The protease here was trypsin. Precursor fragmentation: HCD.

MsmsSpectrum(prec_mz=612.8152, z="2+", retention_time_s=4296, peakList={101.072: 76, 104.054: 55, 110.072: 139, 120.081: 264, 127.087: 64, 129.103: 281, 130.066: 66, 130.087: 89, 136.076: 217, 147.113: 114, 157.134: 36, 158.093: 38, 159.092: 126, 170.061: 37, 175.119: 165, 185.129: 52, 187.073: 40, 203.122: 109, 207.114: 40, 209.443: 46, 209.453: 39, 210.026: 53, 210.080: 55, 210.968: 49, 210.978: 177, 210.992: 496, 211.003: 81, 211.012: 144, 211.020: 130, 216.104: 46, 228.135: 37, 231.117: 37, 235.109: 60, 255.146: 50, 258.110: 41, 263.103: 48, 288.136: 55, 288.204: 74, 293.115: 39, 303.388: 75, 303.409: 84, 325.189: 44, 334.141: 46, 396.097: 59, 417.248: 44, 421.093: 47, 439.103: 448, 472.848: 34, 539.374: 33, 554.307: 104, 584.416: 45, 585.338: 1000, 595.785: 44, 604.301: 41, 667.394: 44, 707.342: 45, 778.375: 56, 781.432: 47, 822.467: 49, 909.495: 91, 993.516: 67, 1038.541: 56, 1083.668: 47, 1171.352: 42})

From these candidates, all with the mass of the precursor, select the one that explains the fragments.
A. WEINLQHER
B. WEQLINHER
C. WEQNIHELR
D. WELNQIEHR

(C)
Ion matches (b and y): 3 for A, 4 for B, 8 for C and 4 for D.

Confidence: 0.99
Labelled peaks: 175.119 [y1], 110.072 [immonium H], 159.092 [immonium W], 554.307 [y4], 909.495 [y7], 101.072 [immonium Q], 288.204 [y2], 1038.541 [y8], 288.136 [a2], 781.432 [y6], 417.248 [y3], 667.394 [y5], 604.301 [prec-NH3^2], 158.093 [y1-NH3]